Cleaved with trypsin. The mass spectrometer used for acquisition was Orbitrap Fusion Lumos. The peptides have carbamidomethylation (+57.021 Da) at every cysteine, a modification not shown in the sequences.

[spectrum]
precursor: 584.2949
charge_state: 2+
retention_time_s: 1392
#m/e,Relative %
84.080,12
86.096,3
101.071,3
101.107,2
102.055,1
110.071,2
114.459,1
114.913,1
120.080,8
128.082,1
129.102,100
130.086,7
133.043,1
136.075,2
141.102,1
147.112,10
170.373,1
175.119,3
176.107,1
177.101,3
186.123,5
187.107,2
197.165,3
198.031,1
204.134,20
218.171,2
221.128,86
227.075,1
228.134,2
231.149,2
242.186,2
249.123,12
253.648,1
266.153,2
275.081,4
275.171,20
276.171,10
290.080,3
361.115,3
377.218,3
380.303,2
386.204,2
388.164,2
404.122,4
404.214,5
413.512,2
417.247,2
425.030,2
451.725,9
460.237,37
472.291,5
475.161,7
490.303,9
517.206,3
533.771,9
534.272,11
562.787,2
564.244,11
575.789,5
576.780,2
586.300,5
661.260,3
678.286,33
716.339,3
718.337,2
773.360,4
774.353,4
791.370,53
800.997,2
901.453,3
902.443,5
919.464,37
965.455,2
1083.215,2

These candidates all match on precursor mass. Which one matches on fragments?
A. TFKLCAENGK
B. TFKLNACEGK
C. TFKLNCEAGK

Candidate C.

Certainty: 99%
Assigned peaks: 84.08 Imm-K-NH3, 86.10 Imm-L/I, 101.11 Imm-K, 102.06 Imm-E, 120.08 Imm-F, 129.10 y1-H2O, 130.09 y1-NH3, 133.04 Imm-C(cam), 147.11 y1, 186.12 y2-H2O, 187.11 y2-NH3, 204.13 y2, 221.13 a2, 228.13 internal-LN, 242.19 internal-KL, 249.12 b2, 275.08 internal-NC, 275.17 y3, 276.17 internal-FK, 290.08 internal-CE, 361.12 internal-CEA, 377.22 b3, 386.20 y4-H2O, 388.16 internal-LNC, 404.12 internal-NCE, 404.21 y4, 451.73 y8-NH3++, 460.24 y8++, 472.29 b4-H2O, 475.16 internal-NCEA, 490.30 b4, 517.21 internal-LNCE, 533.77 y9++, 534.27 y9++ M+1, 564.24 y5, 661.26 y6-NH3, 678.29 y6, 773.36 y7-H2O, 791.37 y7, 901.45 y8-H2O, 902.44 y8-NH3, 919.46 y8